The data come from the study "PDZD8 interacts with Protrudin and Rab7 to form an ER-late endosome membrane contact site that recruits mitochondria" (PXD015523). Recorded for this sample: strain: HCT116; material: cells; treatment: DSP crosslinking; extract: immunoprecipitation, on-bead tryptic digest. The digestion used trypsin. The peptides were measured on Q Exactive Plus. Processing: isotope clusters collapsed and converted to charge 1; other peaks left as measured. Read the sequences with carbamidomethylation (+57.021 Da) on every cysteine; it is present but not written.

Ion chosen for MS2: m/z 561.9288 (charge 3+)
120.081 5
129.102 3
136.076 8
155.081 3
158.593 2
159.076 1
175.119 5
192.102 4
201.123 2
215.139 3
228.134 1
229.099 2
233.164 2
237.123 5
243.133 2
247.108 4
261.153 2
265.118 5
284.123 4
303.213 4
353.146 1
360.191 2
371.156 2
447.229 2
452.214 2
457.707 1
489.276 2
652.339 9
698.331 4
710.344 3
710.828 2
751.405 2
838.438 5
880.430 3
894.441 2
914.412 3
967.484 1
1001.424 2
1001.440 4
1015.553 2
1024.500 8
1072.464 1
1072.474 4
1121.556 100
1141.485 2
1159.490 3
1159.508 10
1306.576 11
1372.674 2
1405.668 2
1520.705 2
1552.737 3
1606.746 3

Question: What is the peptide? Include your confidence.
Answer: YTLFSASSEGQNHSR [99%]

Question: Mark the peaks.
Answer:
ion	m/z
y1	175.119
y6	698.331
y8	914.412
y8 2+	457.707
y9	1001.440
y10	1072.474
y11	1159.508
y12	1306.576
y14	1520.705
b2	265.118
b2-H2O	247.108
b3-H2O	360.191
a2	237.123
imm. F	120.081
imm. Y	136.076

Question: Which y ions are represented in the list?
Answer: y1, y6, y8, y9, y10, y11, y12 and y14.

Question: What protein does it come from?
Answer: Gem-associated protein 5 (GEMIN5, Q8TEQ6), residues 321 to 335.